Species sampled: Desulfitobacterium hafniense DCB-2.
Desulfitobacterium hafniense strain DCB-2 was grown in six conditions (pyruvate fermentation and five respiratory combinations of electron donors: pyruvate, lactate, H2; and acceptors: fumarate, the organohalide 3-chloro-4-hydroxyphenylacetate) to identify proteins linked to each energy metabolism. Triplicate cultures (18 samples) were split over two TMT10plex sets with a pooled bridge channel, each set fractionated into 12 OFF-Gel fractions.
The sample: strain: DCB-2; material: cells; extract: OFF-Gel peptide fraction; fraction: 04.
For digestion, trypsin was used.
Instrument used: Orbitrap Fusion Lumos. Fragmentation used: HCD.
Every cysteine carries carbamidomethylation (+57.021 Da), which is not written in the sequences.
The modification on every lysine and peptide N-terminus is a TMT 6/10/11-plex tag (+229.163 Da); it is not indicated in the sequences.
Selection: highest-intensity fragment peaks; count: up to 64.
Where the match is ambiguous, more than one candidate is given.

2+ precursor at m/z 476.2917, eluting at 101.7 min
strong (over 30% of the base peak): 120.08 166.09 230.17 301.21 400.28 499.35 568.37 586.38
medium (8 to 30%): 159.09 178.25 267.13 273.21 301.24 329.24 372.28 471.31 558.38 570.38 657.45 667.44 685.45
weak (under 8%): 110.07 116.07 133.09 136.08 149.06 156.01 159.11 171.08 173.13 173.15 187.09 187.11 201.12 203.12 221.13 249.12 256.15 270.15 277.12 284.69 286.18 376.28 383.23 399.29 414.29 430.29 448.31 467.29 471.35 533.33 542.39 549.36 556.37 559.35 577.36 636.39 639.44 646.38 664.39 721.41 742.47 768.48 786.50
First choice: AVVSVTF (prob. 99%)
Modifications: only the fixed ones; Cleavages seen: 6 of 6; Protein's organism: Desulfitobacterium hafniense; Measured neutral mass: 950.569 Da
Peak assignments: 166.09 is y1, 267.13 is y2, 301.21 is b1, 400.28 is b2, 499.35 is b3, 586.38 is b4, 685.45 is b5, 786.50 is b6, 249.12 is y2-H2O, 568.37 is b4-H2O, 667.44 is b5-H2O, 768.48 is b6-H2O, 273.21 is a1, 372.28 is a2, 471.35 is a3, 558.38 is a4, 657.45 is a5, 467.29 is precursor-H2O++, 159.11 is int VS-CO, 173.13 is int VT-CO, 187.11 is int VS, 201.12 is int VT, 286.18 is int VVS, 120.08 is imm F, 230.17 is intact tag